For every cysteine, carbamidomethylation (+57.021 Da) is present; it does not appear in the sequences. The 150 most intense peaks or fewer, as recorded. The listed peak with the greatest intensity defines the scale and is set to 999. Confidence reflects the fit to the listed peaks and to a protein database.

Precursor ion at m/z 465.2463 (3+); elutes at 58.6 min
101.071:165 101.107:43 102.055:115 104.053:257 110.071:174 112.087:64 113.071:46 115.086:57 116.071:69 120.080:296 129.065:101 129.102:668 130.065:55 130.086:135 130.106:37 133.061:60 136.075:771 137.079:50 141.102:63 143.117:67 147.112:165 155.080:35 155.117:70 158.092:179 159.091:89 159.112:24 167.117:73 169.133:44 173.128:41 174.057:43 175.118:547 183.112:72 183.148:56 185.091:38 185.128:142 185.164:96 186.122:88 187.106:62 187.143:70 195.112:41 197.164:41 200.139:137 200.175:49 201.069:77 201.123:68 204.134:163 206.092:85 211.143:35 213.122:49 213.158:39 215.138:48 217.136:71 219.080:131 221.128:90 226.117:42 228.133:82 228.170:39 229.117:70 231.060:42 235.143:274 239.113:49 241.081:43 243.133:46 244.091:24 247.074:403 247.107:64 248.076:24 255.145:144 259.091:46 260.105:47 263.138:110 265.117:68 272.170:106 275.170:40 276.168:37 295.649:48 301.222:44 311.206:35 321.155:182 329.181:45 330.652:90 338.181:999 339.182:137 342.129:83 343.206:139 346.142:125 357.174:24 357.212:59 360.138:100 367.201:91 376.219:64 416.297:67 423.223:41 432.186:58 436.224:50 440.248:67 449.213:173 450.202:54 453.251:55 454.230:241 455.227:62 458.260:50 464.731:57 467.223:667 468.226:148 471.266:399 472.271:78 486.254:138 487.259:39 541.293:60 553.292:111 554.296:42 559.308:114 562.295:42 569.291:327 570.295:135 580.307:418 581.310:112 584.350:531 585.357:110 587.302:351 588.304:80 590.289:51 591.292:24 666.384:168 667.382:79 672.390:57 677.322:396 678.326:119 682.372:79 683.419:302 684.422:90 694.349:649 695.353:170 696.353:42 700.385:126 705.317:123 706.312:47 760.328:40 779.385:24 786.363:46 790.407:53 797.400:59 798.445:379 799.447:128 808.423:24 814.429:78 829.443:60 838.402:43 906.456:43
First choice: KVEETLNIEYR
Match probability: 0.90
Mods: none
Molecular formula: C61H100N16O21
Error: -5.6 ppm
Organism: Mytilus edulis
Observed mass: 1392.717 Da
Stretches of unproven order: K1-V2
Fragment annotation:
mz,ion
175.118,y1
338.181,y2
467.223,y3
580.307,y4
694.349,y5
228.170,b2
357.212,b3
486.254,b4
587.302,b5
700.385,b6
814.429,b7
158.092,y1-NH3
321.155,y2-NH3
449.213,y3-H2O
562.295,y4-H2O
677.322,y5-NH3
790.407,y6-NH3
211.143,b2-NH3
569.291,b5-H2O
682.372,b6-H2O
797.400,b7-NH3
101.107,a1
200.175,a2
458.260,a4
559.308,a5
672.390,a6
329.181,int. TLN
342.129,int. EET-H2O
357.174,int. NIE
360.138,int. EET
102.055,immonium E
112.087,immonium R-NH3
136.075,immonium Y
137.079,immonium Y isotope
339.182,y2 isotope
468.226,y3 isotope
487.259,b4 isotope
570.295,b5-H2O isotope
581.310,y4 isotope
588.304,b5 isotope
678.326,y5-NH3 isotope
695.353,y5 isotope
696.353,y5 2nd isotope

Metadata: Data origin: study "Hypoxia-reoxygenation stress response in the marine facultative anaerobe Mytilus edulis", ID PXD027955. Sample species: Mytilus edulis. Experimental condition: material: digestive gland mitochondria; extract: phosphoprotein enrichment; treatment: normoxic control. Proteolysis was carried out with trypsin. Instrument for these spectra: Q Exactive.